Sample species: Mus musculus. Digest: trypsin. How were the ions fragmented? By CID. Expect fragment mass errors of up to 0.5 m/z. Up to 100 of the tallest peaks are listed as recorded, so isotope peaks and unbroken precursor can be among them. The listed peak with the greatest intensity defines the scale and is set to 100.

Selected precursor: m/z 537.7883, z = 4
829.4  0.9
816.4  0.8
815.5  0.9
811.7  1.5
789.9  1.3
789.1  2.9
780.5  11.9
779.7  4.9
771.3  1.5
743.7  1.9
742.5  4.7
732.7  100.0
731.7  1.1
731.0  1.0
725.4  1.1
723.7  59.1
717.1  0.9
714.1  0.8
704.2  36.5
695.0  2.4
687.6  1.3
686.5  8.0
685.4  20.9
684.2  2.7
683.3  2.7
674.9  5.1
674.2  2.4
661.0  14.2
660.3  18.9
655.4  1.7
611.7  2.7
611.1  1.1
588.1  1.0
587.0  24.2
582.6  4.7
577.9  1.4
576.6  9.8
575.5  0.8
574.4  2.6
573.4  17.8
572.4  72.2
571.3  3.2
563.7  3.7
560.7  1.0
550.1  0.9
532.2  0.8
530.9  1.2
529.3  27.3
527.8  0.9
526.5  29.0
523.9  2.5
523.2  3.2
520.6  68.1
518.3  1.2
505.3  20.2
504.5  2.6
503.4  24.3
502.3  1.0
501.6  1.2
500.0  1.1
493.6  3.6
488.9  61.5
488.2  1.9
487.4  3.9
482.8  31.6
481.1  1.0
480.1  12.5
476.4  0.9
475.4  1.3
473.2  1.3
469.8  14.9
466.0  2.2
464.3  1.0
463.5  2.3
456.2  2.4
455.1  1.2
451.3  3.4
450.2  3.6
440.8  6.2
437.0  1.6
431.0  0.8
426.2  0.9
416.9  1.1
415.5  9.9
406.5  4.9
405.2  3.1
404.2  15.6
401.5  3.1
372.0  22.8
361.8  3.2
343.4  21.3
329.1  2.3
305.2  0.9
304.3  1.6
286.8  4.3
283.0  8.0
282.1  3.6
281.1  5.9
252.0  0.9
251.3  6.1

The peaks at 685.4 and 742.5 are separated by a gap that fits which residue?
Taking the difference yields 57.1, in agreement with glycine (G), residue mass 57.0.

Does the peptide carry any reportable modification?
Yes: a TMTpro tag on the N-terminus, phosphorylation on S8 and a TMTpro tag on K14.

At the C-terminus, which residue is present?
That is lysine (K).

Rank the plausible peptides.
[TMTpro]-VPAIGSFS[Phospho]PGEDRK[TMTpro] [fairly high, 95%]

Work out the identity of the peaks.
343.4 b4++ | 404.2 b1+ | 405.2 b1+ isotope | 415.5 b6++ | 469.8 y9+++ | 488.9 b7++ | 503.4 y6++ | 523.2 b8-H3PO4++ | 526.5 y11+++ | 572.4 b3+ or b8++ | 587.0 y7++ | 660.3 y8++ | 683.3 y10-H3PO4++ | 685.4 b4+ | 686.5 b4+ isotope | 704.2 y9++ | 732.7 y10++ | 742.5 b5+

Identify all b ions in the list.
b1, b4, b5, b6 and b7.